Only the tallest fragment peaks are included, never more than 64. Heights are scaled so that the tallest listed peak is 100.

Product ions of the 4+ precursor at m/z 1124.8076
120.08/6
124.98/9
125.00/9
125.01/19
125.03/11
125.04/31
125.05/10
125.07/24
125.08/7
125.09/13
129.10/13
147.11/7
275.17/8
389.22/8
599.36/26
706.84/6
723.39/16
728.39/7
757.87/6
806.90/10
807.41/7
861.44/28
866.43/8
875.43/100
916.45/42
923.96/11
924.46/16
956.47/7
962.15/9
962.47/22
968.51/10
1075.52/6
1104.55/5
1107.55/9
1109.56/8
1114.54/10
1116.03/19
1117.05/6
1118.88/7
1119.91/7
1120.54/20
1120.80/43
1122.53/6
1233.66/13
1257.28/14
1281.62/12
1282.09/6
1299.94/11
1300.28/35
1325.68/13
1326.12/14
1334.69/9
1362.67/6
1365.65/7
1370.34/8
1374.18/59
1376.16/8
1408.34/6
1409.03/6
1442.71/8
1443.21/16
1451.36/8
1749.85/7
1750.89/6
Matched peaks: y1 at 147.11, y3 at 275.17, y4 at 389.22, y6 at 599.36, y7 at 728.39, y13^2 at 723.39, y17^2 at 968.51, y24^2 at 1374.18, y24^3 at 916.45, y25^2 at 1442.71, y25^3 at 962.15, b12^2 at 706.84, b14^2 at 806.90, b15 at 1749.85, b15^2 at 875.43, b16^2 at 923.96, b33^3 at 1299.94, y1-H2O at 129.10, y24-NH3^2 at 1365.65, b15-H2O^2 at 866.43, parent-NH3^4 at 1120.54, imm. F at 120.08, b16^2 iso1 at 924.46, parent-NH3^4 iso1 at 1120.80, b33^3 iso1 at 1300.28, y25^2 iso1 at 1443.21
Candidate: IMGHRQPGEDYKTVHPPLEEMDFVEDYARDLVEPLNGAK
Assignment confidence: fairly confident, 90%
Mods: none
Monoisotopic mass: 4495.1577 Da
Error: +9.7 ppm
Explained intensity: 55%
Protein's organism: Methanococcus maripaludis
Order not shown by the fragments: I1-K12, T13-V14, P17-D22, F23-D26, Y27-V32, P34-L35, G37-A38

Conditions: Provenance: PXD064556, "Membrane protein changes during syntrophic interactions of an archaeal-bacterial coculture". The study covers Nitratidesulfovibrio vulgaris str. Hildenborough and Methanococcus maripaludis S2. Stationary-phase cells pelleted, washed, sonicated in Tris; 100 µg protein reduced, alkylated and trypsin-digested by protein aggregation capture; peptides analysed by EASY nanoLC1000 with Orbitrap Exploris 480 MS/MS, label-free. The proteins were cleaved with trypsin. The peptide ions were fragmented by HCD; the mass spectrometer was Orbitrap Exploris 480.